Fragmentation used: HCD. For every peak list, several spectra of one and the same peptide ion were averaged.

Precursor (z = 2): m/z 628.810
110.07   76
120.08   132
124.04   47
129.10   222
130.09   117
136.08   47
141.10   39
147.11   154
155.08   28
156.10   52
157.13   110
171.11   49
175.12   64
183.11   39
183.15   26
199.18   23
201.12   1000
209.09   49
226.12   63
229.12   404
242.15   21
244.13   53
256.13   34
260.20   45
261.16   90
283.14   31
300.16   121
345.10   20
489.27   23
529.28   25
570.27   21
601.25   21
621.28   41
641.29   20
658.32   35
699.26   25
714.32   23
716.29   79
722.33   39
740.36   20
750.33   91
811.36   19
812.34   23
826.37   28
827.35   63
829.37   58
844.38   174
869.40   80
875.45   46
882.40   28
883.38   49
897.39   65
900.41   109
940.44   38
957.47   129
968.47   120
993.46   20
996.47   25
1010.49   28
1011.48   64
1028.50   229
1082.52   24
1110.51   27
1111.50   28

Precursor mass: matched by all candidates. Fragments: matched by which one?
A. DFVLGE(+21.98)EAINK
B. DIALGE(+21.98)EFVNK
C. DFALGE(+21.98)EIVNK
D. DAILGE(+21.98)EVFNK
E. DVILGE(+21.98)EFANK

B fits best.

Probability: 0.99
What each peak is: {"y1": 147.11, "y2": 261.16, "y7": 844.38, "y8": 957.47, "y9": 1028.50, "b2": 229.12, "b3": 300.16, "b6": 621.28, "b7": 750.33, "b8": 897.39, "b9": 996.47, "b10": 1110.51, "y1-H2O": 129.10, "y1-NH3": 130.09, "y2-NH3": 244.13, "y7-H2O": 826.37, "y7-NH3": 827.35, "y8-NH3": 940.44, "y9-H2O": 1010.49, "y9-NH3": 1011.48, "a2": 201.12, "a7": 722.33, "a8": 869.40, "a9": 968.47, "a10": 1082.52, "internal LG": 171.11, "internal ALG": 242.15, "Imm-F": 120.08, "b10 isotope": 1111.50}